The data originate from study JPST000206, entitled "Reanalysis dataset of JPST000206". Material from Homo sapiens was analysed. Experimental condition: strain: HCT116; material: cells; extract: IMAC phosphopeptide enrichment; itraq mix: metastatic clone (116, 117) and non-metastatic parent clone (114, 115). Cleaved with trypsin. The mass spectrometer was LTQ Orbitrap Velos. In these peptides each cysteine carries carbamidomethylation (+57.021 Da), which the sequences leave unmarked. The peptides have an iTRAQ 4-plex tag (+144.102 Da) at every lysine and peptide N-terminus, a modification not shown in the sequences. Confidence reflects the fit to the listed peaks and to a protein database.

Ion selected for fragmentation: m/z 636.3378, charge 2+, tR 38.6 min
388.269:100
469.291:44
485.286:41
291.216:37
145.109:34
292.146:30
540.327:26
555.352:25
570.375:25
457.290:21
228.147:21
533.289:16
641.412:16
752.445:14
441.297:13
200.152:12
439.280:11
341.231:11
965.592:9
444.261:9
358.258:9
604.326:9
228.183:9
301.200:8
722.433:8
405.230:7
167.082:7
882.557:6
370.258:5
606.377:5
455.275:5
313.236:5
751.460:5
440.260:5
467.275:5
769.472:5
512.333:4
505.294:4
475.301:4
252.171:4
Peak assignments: y1 = 291.216, y2 = 388.269, b1 = 292.146, b2 = 405.230, b3 = 533.289, b4 = 604.326, y2-H2O = 370.258, y3-H3PO4 = 457.290, y4-H3PO4 = 570.375, y5-H3PO4 = 641.412, y6-H3PO4 = 769.472, y7-H3PO4 = 882.557, b2-CH4SO = 341.231, b3-CH4SO = 469.291, b4-CH4SO = 540.327, a3 = 505.294, cleaved tag = 145.109
First choice: M(ox)LQAIS(ph)PK
Probability correct: 0.50
Other candidates: M(ox)LQALS(ph)PK (prob. 0.50)